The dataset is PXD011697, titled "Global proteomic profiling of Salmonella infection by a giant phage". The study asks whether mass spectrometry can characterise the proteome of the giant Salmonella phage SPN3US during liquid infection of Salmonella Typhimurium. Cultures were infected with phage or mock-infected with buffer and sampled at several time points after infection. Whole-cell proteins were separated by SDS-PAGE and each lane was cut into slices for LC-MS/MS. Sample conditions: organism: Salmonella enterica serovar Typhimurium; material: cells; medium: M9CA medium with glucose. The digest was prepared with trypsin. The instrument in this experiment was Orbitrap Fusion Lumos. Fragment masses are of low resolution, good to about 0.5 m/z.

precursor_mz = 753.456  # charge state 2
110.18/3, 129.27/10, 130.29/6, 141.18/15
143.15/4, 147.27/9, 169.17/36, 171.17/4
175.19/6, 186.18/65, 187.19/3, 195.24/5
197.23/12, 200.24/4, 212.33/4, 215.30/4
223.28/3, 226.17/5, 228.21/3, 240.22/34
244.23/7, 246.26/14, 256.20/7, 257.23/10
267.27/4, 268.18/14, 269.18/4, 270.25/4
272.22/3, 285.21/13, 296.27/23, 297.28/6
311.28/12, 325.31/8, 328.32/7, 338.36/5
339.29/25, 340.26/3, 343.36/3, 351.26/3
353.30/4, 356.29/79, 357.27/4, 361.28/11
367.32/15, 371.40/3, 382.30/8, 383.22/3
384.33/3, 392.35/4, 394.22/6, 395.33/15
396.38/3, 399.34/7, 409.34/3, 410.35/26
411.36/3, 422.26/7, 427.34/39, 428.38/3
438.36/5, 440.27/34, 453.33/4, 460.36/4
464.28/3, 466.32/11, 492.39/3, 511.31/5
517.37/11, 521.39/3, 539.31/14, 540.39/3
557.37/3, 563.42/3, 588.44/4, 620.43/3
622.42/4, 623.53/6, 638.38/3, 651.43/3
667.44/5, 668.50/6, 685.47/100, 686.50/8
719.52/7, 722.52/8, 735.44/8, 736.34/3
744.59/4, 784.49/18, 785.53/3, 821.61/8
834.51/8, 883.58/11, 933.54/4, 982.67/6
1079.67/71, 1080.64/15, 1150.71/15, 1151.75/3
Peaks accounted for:
147.27  y1
246.26  y2
361.28  y3
460.36  y4
517.37  y5
588.44  y6
685.47  y7
784.49  y8
883.58  y9
982.67  y10
1079.67  y11
1150.71  y12
171.17  b2
356.29  b3
427.34  b4
623.53  b6
722.52  b7
821.61  b8
228.21  y2-18
667.44  y7-18
338.36  b3-18
339.29  b3-17
409.34  b4-18
410.35  b4-17
143.15  a2
328.32  a3
399.34  a4
357.27  b3 isotope
411.36  b4-17 isotope
428.38  b4 isotope
686.50  y7 isotope
785.53  y8 isotope
1080.64  y11 isotope
1151.75  y12 isotope
Potential peptides: {"VAK(cam)APVVVPAGVDVK": 0.75}
Precursor neutral mass: 1504.897 Da